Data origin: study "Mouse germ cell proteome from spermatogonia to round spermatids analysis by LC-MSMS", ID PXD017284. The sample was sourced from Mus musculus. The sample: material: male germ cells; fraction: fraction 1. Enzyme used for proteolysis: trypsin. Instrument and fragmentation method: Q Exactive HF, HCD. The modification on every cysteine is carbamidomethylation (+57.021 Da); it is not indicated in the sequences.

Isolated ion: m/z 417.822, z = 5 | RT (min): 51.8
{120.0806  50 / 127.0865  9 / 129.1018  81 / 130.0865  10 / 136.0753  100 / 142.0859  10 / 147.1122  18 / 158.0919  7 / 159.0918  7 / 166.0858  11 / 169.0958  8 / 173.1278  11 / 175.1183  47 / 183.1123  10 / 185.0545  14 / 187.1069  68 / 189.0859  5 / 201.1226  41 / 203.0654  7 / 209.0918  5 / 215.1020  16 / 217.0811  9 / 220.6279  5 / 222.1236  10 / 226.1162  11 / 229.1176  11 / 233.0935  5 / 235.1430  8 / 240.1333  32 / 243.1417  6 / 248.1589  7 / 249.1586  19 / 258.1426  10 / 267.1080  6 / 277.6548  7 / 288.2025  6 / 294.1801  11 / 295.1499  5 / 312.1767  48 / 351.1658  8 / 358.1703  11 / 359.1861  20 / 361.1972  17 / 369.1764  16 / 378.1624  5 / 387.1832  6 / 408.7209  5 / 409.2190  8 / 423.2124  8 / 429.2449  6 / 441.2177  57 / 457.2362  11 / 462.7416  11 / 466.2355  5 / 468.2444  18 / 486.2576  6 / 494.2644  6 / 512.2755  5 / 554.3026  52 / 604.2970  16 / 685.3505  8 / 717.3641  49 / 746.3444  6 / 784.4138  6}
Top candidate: EKEVVNKDVLDVYIEHR
Assignment confidence: 99%
PTMs: none
Elemental formula: C92H149N25O30
Calculated monoisotopic mass: 2084.0902 Da
Share of listed intensity explained: 62%
Cleavages seen: 10 of 16
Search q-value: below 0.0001
From protein: DNA replication licensing factor MCM7 (Mcm7, Q61881)
Neutral mass: 2084.074 Da
Ion assignments:
{120.0806  50 "n/a" / 127.0865  9 "n/a" / 129.1018  81 "n/a" / 130.0865  10 "n/a" / 136.0753  100 "Imm-Y" / 142.0859  10 "n/a" / 147.1122  18 "n/a" / 158.0919  7 "y_1-NH3" / 159.0918  7 "n/a" / 166.0858  11 "n/a" / 169.0958  8 "n/a" / 173.1278  11 "n/a" / 175.1183  47 "y_1" / 183.1123  10 "n/a" / 185.0545  14 "n/a" / 187.1069  68 "internal-DV-CO" / 189.0859  5 "n/a" / 201.1226  41 "internal-EV-CO" / 203.0654  7 "n/a" / 209.0918  5 "n/a" / 215.1020  16 "internal-DV" / 217.0811  9 "n/a" / 220.6279  5 "n/a" / 222.1236  10 "n/a" / 226.1162  11 "n/a" / 229.1176  11 "internal-EV" / 233.0935  5 "n/a" / 235.1430  8 "n/a" / 240.1333  32 "b_2-H2O" / 243.1417  6 "n/a" / 248.1589  7 "n/a" / 249.1586  19 "n/a" / 258.1426  10 "b_2" / 267.1080  6 "internal-EH" / 277.6548  7 "y_4++" / 288.2025  6 "n/a" / 294.1801  11 "n/a" / 295.1499  5 "y_2-NH3" / 312.1767  48 "y_2" / 351.1658  8 "n/a" / 358.1703  11 "internal-NKD" / 359.1861  20 "y_5++" / 361.1972  17 "n/a" / 369.1764  16 "b_3-H2O" / 378.1624  5 "internal-DVY" / 387.1832  6 "b_3" / 408.7209  5 "y_6++" / 409.2190  8 "n/a" / 423.2124  8 "y_3-H2O" / 429.2449  6 "n/a" / 441.2177  57 "y_3" / 457.2362  11 "internal-VNKD" / 462.7416  11 "b_8-H2O++" / 466.2355  5 "y_7++" / 468.2444  18 "b_4-H2O" / 486.2576  6 "b_4" / 494.2644  6 "n/a" / 512.2755  5 "b_9-H2O++" / 554.3026  52 "y_4" / 604.2970  16 "n/a" / 685.3505  8 "y_11-NH3++" / 717.3641  49 "y_5" / 746.3444  6 "n/a" / 784.4138  6 "n/a"}